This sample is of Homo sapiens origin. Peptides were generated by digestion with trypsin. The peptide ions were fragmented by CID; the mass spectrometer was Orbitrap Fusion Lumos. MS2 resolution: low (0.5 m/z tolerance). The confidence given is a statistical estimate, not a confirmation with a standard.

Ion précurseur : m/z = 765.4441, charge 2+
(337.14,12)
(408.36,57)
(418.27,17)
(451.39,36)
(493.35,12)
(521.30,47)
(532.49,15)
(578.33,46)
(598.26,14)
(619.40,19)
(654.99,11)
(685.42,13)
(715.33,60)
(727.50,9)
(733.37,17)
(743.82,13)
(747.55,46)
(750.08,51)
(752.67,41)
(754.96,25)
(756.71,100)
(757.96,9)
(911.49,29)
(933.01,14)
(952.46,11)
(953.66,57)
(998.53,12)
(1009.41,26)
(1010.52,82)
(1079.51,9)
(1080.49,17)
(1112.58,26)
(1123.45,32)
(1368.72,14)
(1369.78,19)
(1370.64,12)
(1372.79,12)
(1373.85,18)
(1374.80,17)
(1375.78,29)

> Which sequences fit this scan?
#1 [TMTpro]-LNSPESFK[TMTpro] 0.99

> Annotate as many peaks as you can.
b1 = 418.27 | y1 = 451.39 | b2 = 532.49 | y2 = 598.26 | b3 = 619.40 | y3 = 685.42 | precursor-H2O^2 = 756.71 | y5 = 911.49 | y6 = 998.53 | b7 = 1079.51 | y7 = 1112.58

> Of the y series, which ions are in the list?
y1, y2, y3, y5, y6 and y7.

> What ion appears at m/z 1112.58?
The peak at m/z 1112.58 belongs to y7, i.e. the last 7 residues (NSPESFK), charge 1+.